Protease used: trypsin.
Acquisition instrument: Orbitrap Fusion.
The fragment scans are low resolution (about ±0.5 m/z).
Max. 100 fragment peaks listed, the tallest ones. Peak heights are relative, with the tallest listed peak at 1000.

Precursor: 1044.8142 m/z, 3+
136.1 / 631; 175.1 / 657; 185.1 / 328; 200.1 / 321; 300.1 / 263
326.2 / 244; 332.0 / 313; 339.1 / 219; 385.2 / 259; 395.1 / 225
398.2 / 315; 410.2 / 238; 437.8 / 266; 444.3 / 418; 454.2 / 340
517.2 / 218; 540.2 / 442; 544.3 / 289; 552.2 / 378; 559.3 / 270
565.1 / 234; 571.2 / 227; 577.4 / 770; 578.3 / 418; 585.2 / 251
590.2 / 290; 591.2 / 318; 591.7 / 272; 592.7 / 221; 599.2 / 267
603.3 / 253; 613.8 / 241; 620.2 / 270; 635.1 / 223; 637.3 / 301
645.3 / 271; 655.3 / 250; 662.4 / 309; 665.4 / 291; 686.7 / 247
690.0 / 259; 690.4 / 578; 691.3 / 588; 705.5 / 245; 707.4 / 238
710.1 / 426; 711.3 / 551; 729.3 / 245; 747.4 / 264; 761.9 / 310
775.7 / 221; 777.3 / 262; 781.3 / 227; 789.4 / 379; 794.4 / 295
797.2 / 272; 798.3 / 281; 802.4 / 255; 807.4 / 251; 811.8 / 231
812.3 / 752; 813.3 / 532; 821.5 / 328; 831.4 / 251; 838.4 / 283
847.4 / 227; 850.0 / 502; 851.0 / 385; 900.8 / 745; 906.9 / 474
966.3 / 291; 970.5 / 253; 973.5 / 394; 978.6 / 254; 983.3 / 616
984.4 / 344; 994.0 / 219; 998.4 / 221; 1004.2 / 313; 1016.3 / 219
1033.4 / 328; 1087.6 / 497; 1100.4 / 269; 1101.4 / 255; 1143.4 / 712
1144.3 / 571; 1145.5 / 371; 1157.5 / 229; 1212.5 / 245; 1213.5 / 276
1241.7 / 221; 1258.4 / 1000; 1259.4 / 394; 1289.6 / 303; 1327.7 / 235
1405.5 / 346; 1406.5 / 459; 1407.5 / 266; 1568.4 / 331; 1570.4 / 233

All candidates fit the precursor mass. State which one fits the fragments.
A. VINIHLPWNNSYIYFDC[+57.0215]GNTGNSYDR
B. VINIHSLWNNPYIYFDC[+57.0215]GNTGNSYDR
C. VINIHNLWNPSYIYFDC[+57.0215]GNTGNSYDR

The answer is A. The counts of b and y ions that match are 16 for A, 12 for B and 13 for C.

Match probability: 0.99
Interpreted peaks:
  1258.4 y_11
  577.4 b_5
  812.3 y_7
  1143.4 y_10
  175.1 y_1
  136.1 imm. Y
  983.3 y_9
  690.4 b_6
  1144.3 y_10 M+1
  711.3 y_6
  1087.6 b_9
  540.2 y_4
  973.5 b_8
  1259.4 y_11 M+1
  1405.5 y_12
  984.4 y_9 M+1
  1568.4 y_13
  185.1 a_2
  794.4 y_7-H2O
  966.3 y_16^2+ or y_9-NH3
  544.3 b_9^2+
  645.3 b_11^2+
  559.3 b_5-H2O